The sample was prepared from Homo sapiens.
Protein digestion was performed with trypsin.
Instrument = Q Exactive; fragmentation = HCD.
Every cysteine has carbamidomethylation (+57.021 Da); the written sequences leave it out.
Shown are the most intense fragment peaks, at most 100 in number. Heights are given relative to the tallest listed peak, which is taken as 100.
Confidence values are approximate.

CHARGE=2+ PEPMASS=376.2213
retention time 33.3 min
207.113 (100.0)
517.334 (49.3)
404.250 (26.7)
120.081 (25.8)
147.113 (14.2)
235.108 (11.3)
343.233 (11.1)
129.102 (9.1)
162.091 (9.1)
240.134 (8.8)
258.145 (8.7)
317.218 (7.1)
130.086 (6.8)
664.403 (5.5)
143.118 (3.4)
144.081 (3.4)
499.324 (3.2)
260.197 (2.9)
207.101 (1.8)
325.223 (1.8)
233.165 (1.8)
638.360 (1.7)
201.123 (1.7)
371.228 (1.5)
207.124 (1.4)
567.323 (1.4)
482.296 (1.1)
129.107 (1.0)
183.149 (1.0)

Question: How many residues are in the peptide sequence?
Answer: It contains 7 residues.

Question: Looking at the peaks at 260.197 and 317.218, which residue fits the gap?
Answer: They sit 57.021 apart, and that matches glycine (G) (residue mass 57.021).

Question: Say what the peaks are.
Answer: 120.08: F immonium; 129.10: y1-H2O; 130.09: y1-NH3; 147.11: y1; 201.12: internal LS; 207.11: a2; 235.11: b2; 240.13: internal LSG-H2O; 258.15: internal LSG; 260.20: y2; 317.22: y3; 371.23: internal LSGI; 404.25: y4; 499.32: y5-H2O; 517.33: y5; 664.40: y6

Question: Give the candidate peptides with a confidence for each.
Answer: SFLSGIK - confident

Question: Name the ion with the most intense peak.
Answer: The peak at m/z 207.113 comes from a2, that is, the first 2 residues (SF), charge 1+, minus CO.

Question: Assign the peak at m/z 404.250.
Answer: m/z 404.250: y4, the last 4 residues (SGIK), charge 1+.

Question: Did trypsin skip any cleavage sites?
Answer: The peptide contains none.